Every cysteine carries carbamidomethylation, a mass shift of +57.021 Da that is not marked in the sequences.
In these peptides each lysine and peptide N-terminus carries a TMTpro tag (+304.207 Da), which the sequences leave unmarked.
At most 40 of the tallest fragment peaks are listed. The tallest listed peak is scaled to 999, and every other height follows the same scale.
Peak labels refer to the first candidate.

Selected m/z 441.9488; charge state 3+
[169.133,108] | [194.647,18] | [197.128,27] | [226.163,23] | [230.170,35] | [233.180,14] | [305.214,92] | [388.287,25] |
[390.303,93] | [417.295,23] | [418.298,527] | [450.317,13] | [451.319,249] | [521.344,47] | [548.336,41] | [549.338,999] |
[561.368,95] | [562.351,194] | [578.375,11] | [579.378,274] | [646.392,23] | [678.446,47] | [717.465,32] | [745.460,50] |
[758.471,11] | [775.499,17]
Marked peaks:
y1: 451.32
y1²⁺: 226.16
y3: 579.38
y4: 678.45
y5: 775.50
b1: 418.30
b2: 549.34
b3: 646.39
b4: 745.46
y3-H2O: 561.37
y3-NH3: 562.35
y5-NH3: 758.47
a1: 390.30
a2: 521.34
a4: 717.47
int(PV-CO): 169.13
int(PV): 197.13
whole tag: 305.21
Putative peptide: LMPVAGK, probability 65%; alternatively LMVPAGK, probability 10%; alternatively something else, probability 25%
The peaks leave doubt about the order of one residue pair.

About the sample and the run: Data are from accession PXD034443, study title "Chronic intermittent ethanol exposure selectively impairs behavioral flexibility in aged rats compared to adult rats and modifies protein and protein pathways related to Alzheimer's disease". Organism(s): Rattus norvegicus. Recorded for this sample: material: hippocampus; time: young adult (8 weeks old at start); tmt mix: ethanol gavage and water gavage rats; fraction: 18. Protease: trypsin. Spectra from Q Exactive HF.